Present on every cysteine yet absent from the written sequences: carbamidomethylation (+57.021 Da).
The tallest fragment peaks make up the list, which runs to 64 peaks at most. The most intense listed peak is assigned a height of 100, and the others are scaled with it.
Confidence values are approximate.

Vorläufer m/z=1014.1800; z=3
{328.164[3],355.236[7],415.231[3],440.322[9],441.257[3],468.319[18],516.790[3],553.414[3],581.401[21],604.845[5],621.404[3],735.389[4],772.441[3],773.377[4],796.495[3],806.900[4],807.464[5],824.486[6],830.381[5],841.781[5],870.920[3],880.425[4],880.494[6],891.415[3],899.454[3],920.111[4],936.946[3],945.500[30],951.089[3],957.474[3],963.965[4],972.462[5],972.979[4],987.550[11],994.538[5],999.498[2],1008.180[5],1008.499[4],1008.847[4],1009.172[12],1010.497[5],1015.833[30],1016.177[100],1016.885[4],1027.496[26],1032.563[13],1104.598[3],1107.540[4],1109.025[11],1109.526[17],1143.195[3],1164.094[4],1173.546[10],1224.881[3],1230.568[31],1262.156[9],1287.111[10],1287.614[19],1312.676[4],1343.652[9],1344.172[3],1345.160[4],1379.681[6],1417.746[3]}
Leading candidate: IGIALINEYPCLACEDTINPHGLITSR (confidence 0.90)
PTMs: only the fixed ones | Molecular formula: C132H214N36O42S2 | Precursor mass error: +0.8 ppm | Bonds covered: 11 of 26 | Precursor neutral mass: 3039.518 Da
What each peak is:
880.494 → y8
994.538 → y9
604.845 → y11^2
806.900 → y14^2
1027.496 → y18^2
1109.025 → y19^2
1173.546 → y20^2
1230.568 → y21^2
1287.111 → y22^2
1343.652 → y23^2
957.474 → y25^3
355.236 → b4
468.319 → b5
581.401 → b6
824.486 → b8
987.550 → b9
807.464 → b8-NH3
440.322 → a5
796.495 → a8
1008.180 → parent-H2O^3
1008.499 → parent-NH3^3
1109.526 → y19^2 13C
1287.614 → y22^2 13C

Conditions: The sample was obtained from Adineta vaga. Recorded for this sample: material: whole animal soluble protein extract. Digestion protease: trypsin. Source instrument: timsTOF Pro.